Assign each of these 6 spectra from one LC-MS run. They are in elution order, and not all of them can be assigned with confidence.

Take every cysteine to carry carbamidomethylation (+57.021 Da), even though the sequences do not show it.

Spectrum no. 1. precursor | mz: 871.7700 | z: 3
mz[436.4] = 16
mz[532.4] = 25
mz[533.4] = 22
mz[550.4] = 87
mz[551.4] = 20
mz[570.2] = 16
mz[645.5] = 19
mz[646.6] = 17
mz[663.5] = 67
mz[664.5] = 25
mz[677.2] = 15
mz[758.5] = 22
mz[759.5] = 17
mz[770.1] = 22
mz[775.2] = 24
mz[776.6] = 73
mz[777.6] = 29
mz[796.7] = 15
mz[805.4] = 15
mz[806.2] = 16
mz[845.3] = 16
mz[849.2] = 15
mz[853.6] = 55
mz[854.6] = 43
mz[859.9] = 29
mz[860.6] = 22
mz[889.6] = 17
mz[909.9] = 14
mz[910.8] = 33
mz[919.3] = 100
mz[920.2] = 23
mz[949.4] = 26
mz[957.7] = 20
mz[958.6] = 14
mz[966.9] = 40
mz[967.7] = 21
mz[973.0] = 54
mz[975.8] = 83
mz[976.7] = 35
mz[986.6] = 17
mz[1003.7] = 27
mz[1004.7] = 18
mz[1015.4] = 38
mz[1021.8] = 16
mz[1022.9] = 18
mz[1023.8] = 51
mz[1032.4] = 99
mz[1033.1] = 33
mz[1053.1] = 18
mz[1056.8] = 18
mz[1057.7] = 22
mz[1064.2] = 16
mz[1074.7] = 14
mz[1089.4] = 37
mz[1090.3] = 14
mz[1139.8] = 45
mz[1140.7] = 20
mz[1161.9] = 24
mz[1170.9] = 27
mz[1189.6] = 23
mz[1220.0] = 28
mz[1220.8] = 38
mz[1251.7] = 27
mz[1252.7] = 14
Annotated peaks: 436.4 y3 +TCR; 550.4 y4 +N; 663.5 y5 +I; 776.6 y6 +L; 889.6 y7 +I; 1003.7 y8 +N; 1074.7 y9 +A; 1189.6 y10 +D; 570.2 b11^2; 1251.7 b12 +I; 677.2 b13^2 +T; 770.1 b15^2 +AD; 919.3 b18^2 +ANI; 975.8 b19^2 +L; 1032.4 b20^2 +I; 1089.4 b21^2 +N; 1139.8 b22^2 +T; 1220.0 b23^2 +C; 645.5 y5-18; 1057.7 y9-17; 796.7 b16-18^2; 853.6 b17-18^2; 551.4 y4 isotope; 777.6 y6 isotope; 1004.7 y8 isotope; 1252.7 b12 isotope
Suggested sequence: IDNHIACSVAGITADANILINTCR isolated at M+1 - 95%; alternatively IDN[+0.9840]HIACSVAGITADANILINTCR - 5%
A deamidated peptide is hard to tell from a heavier isotope of the unmodified one.
Share of listed intensity explained: 51%
Species: Chlamydomonas reinhardtii
Precursor neutral mass: 2612.288 Da (M+1 peak)
Residues whose order the peaks leave open: I1-G11

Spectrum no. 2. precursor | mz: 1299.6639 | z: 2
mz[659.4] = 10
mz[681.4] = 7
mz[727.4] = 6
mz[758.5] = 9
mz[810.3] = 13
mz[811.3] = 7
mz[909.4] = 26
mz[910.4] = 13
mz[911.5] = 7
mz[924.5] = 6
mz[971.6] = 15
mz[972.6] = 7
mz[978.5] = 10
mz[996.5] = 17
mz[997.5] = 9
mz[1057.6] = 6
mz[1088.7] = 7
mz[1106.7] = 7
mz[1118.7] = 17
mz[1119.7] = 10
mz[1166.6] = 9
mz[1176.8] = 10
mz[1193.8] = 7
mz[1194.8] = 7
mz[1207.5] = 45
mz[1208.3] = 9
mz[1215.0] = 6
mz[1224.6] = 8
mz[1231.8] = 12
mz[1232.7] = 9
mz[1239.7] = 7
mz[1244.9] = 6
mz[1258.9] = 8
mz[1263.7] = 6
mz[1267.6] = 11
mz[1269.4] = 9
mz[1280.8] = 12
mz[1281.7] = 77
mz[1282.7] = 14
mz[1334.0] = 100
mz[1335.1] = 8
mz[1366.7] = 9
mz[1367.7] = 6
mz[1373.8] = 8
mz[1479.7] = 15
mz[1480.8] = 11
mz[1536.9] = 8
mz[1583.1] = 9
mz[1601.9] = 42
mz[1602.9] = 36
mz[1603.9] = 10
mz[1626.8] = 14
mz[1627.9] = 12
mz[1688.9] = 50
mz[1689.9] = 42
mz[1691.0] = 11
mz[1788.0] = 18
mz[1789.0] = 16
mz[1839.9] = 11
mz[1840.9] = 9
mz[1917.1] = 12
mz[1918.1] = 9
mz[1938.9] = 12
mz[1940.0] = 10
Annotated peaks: 659.4 y6; 758.5 y7 +V; 971.6 y10 +GGV; 1118.7 y11 +F; 1231.8 y12 +L; 1373.8 y14 +AA; 1601.9 y16 +PM; 1688.9 y17 +S; 1788.0 y18 +V; 1917.1 y19 +E; 1207.5 y24^2; 681.4 b7; 810.3 b8 +E; 909.4 b9 +V; 996.5 b10 +S; 1224.6 b12 +PM; 1366.7 b14 +AA; 1479.7 b15 +L; 1626.8 b16 +F; 1839.9 b19 +GGV; 1938.9 b20 +V; 1176.8 b24^2; 978.5 b10-18; 811.3 b8 isotope; 910.4 b9 isotope; 972.6 y10 isotope; 997.5 b10 isotope; 1119.7 y11 isotope; 1232.7 y12 isotope; 1367.7 b14 isotope; 1480.8 b15 isotope; 1602.9 y16 isotope; 1627.9 b16 isotope; 1689.9 y17 isotope; 1789.0 y18 isotope; 1840.9 b19 isotope; 1918.1 y19 isotope; 1940.0 b20 isotope
Suggested sequence: LAHCAGAEVSPMAALFGGVVGQEVVK isolated at M+1 - 90%
Share of listed intensity explained: 61%
Species: Chlamydomonas reinhardtii
Precursor neutral mass: 2597.313 Da (M+1 peak)
Residues whose order the peaks leave open: L1-A2, H3-A7, P11-M12, G17-V19, G21-V24, V25-K26

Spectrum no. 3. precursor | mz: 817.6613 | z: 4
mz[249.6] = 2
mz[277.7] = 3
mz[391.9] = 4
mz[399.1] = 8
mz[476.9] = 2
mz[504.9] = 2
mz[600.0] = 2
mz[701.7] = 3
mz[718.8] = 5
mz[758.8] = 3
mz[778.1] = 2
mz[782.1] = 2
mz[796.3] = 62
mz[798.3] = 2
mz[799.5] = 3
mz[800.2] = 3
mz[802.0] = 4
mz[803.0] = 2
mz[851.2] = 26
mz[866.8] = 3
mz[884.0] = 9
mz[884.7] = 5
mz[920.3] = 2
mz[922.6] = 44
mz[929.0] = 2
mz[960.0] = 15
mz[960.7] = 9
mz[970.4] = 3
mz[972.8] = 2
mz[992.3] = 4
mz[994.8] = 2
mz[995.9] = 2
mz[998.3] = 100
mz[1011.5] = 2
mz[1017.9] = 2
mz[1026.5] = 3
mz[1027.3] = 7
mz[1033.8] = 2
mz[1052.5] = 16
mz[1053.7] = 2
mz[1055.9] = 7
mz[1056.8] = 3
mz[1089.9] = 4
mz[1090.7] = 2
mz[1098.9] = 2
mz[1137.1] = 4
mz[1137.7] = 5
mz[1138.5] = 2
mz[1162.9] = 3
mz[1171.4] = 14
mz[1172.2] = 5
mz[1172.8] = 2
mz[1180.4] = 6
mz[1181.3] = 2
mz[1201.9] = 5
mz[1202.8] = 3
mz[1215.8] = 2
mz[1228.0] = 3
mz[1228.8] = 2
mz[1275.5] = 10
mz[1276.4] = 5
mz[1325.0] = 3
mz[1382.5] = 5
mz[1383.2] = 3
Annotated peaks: 1052.5 y10; 884.0 y16^2; 1275.5 y22^2; 960.0 y25^3 +LDV; 1026.5 b17^2; 1171.4 b20-18^2 or b20-17^2; 1053.7 y10 isotope
Suggested sequence: LYNLDVFEYLDDHPFGLYGSIPVMLAHK isolated at M+1 - 85%
Share of listed intensity explained: 14%
Species: Chlamydomonas reinhardtii
Precursor neutral mass: 3266.616 Da (M+1 peak)
Residues whose order the peaks leave open: L1-N3, L4-V6, F7-D12, H13-L17, G19-K28

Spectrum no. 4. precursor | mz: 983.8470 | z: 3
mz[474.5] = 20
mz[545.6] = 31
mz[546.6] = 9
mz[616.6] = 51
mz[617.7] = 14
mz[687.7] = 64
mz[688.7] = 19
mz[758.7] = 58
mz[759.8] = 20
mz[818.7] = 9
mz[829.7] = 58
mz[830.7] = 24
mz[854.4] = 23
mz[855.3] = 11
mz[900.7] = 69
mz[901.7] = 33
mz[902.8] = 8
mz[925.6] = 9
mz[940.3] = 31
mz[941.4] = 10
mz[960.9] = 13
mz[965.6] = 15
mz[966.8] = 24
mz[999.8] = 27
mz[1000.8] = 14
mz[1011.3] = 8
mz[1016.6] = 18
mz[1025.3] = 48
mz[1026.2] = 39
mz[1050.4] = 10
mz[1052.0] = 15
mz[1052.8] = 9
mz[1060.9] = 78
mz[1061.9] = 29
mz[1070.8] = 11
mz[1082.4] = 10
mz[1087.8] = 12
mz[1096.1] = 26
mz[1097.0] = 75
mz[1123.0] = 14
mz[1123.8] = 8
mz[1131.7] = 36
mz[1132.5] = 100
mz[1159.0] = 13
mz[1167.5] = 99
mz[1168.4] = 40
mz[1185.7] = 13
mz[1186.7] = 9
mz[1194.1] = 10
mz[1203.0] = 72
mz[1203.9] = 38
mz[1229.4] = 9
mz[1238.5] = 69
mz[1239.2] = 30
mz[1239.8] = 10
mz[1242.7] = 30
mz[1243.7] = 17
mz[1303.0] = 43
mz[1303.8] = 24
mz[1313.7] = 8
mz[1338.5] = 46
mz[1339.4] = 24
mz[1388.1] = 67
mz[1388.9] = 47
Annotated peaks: 474.5 y4; 545.6 y5 +A; 616.6 y6 +A; 687.7 y7 +A; 758.7 y8 +A; 829.7 y9 +A; 900.7 y10 +A; 999.8 y11 +V; 1070.8 y12 +A; 818.7 b16^2; 854.4 b17^2 +A; 940.3 b19^2 +GD; 1025.3 b21^2 +AV; 1060.9 b22^2 +A; 1131.7 b24^2 +AA; 1167.5 b25^2 +A; 1203.0 b26^2 +A; 1238.5 b27^2 +A; 1303.0 b28^2 +E; 1338.5 b29^2 +A; 1388.1 b30^2 +V; 966.8 b20-18^2; 1052.0 b22-18^2; 1123.0 b24-18^2; 1229.4 b27-18^2; 546.6 y5 isotope; 617.7 y6 isotope; 688.7 y7 isotope; 759.8 y8 isotope; 830.7 y9 isotope; 901.7 y10 isotope; 1000.8 y11 isotope
Suggested sequence: YGHPSVVAQLIQAAAEAGDAVAAAAAAEAVR isolated at M+1 - 90%
Share of listed intensity explained: 63%
Species: Chlamydomonas reinhardtii
Precursor neutral mass: 2948.519 Da (M+1 peak)
Residues whose order the peaks leave open: Y1-E16, G18-D19

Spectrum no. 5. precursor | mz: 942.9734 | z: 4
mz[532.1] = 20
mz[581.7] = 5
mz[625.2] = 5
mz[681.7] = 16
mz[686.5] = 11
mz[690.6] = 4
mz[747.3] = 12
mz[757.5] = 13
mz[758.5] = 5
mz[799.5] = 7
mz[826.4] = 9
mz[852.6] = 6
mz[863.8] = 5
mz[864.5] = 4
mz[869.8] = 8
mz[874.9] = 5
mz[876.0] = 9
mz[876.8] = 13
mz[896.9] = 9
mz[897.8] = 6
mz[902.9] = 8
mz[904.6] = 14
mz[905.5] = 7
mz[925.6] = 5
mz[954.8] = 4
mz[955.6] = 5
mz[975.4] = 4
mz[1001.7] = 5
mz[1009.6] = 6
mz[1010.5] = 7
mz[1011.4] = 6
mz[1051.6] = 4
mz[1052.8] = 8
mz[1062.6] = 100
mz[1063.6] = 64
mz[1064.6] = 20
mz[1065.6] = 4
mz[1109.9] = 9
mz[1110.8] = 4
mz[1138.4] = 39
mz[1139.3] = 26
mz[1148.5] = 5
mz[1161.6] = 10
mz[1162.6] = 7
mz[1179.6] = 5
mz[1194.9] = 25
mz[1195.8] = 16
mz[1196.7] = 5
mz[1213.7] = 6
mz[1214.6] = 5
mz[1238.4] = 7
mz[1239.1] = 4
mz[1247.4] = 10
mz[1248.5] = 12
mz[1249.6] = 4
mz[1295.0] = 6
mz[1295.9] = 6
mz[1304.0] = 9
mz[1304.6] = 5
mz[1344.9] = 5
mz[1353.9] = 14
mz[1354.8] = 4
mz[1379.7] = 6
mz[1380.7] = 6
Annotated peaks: 1009.6 y18^2; 1138.4 y21^2 +GNS; 686.5 b6; 757.5 b7 +A; 1051.6 b9 +FF; 1179.6 b10 +Q; 1379.7 b12 +SI; 747.3 b13^2 +L; 876.0 b16^2 +GNS; 1247.4 b24^2; 1304.0 b25^2 +L; 1161.6 b10-18; 904.6 b8 or b17^2; 1109.9 b21-18^2 or y20^2; 758.5 b7 isotope; 1380.7 b12 isotope
Suggested sequence: LSEQDLAFFQSILGNSGVITDADALVPFN[+0.9840]QDWQK isolated at M+1 - 35%; alternatively LSEQDLAFFQSILGNSGVITDADALVPFNQDWQK isolated at M+2 - 35%; alternatively LSEQDLAFFQSILGNSGVITDADALVPFNQDWQ[+0.9840]K isolated at M+1 - 10%; alternatively LSEQDLAFFQSILGNSGVITDADALVPFNQ[+0.9840]DWQK isolated at M+1 - 10%
A deamidated peptide is hard to tell from a heavier isotope of the unmodified one.
Species: Chlamydomonas reinhardtii
Precursor neutral mass: 3767.864 Da (M+1 peak)

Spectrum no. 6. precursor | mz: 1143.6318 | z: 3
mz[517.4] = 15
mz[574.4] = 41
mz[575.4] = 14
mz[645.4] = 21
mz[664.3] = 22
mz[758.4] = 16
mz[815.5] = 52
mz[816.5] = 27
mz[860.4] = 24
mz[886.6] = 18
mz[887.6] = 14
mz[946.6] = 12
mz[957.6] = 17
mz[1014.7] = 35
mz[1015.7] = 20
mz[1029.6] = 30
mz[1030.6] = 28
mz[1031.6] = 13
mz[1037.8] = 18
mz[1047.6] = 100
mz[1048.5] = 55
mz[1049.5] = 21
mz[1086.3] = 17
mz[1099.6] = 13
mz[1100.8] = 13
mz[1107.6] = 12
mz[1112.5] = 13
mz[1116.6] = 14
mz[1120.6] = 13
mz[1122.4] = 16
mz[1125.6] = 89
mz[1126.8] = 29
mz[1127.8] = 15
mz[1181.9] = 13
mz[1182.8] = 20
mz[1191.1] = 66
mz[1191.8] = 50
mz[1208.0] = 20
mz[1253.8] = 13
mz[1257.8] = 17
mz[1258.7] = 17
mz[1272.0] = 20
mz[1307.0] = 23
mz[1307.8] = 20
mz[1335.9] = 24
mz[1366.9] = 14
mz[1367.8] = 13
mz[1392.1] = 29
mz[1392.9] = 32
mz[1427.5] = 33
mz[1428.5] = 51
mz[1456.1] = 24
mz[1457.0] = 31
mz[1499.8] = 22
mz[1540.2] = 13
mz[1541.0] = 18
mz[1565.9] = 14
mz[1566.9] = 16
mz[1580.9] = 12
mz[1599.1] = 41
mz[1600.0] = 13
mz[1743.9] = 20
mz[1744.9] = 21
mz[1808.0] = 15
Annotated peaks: 517.4 y5; 574.4 y6 +G; 645.4 y7 +A; 758.4 y8 +L; 815.5 y9 +G; 886.6 y10 +A; 957.6 y11 +A; 1014.7 y12 +G; 1191.1 y25^2; 1047.6 b10; 1257.8 b12 +PL; 1580.9 b15 +PLL; 1743.9 b16 +Y; 1307.0 b26^2; 1392.1 b28^2 +GL; 1427.5 b29^2 +A; 1456.1 b30^2 +G; 1181.9 y25-18^2; 1366.9 y29-18^2; 860.4 b8-17; 1029.6 b10-18; 1116.6 a11; 575.4 y6 isotope; 816.5 y9 isotope; 1015.7 y12 isotope; 1048.5 b10 isotope; 1258.7 b12 isotope; 1744.9 b16 isotope
Suggested sequence: DGTQQFLSGIPLPLLYPGFLAAIGAAGLAGSVVGR isolated at M+2 - 80%; alternatively DGTQ[+0.9840]QFLSGIPLPLLYPGFLAAIGAAGLAGSVVGR isolated at M+1 - 5%; alternatively DGTQQ[+0.9840]FLSGIPLPLLYPGFLAAIGAAGLAGSVVGR isolated at M+1 - 5%
A deamidated peptide is hard to tell from a heavier isotope of the unmodified one.
Species: Chlamydomonas reinhardtii
Precursor neutral mass: 3427.874 Da (M+2 peak)

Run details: The biological source of the sample is Chlamydomonas reinhardtii. Sample details: run type: fraction series; material: whole cells; fraction: 50. The peptides come from proteins digested with trypsin. MS2 fragmentation method: CID. MS2 resolution: low (0.5 m/z tolerance).